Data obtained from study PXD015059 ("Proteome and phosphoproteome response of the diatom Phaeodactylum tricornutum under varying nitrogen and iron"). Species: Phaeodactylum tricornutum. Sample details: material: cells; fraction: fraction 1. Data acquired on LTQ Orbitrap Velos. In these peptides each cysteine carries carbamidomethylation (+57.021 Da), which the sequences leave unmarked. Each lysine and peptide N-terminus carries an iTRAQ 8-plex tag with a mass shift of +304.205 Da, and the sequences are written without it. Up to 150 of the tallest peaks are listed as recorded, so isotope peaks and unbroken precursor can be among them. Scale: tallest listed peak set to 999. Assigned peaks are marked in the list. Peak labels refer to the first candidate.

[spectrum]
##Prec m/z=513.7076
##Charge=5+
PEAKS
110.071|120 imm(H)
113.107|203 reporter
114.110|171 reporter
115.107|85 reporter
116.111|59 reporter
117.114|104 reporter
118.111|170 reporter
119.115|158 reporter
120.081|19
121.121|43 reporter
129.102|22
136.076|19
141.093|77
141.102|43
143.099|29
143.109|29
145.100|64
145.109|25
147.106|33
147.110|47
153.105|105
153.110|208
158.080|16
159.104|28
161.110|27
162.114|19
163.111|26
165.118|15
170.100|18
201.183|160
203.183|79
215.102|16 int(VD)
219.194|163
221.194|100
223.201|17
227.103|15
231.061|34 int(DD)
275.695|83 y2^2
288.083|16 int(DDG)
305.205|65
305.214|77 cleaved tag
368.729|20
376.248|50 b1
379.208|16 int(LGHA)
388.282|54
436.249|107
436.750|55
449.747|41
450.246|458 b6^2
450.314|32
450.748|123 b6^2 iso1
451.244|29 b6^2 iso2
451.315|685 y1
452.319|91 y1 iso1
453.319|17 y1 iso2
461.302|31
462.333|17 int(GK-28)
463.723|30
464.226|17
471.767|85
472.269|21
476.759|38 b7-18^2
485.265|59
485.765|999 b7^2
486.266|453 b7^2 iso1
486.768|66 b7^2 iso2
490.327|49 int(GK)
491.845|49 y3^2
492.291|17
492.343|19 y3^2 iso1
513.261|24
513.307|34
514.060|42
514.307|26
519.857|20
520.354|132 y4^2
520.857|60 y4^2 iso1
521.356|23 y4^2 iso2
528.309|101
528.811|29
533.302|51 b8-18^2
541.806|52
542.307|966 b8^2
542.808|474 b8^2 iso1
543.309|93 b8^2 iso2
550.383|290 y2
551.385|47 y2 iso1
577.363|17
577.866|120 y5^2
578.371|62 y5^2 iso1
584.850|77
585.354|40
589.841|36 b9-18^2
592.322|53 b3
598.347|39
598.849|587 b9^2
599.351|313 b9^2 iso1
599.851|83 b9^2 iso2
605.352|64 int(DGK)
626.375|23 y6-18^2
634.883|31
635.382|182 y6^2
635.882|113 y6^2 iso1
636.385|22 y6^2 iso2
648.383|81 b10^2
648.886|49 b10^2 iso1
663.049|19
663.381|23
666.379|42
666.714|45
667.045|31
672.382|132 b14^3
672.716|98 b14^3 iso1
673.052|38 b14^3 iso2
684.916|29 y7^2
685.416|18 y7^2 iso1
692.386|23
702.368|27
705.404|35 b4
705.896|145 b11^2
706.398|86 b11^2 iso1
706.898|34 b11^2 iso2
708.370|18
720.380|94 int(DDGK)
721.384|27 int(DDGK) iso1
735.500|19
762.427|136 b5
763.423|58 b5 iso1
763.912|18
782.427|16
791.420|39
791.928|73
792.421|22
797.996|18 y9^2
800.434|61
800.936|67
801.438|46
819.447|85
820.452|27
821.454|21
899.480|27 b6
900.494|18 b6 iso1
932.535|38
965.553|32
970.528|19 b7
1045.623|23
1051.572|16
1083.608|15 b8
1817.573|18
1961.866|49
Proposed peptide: ASELGHALLVDDGKVK
ID confidence: near certain
Mods: only the fixed ones | Precursor mass error: -3.3 ppm | Measured neutral mass: 2563.502 Da | Order not fixed by the main ion series: S2-E3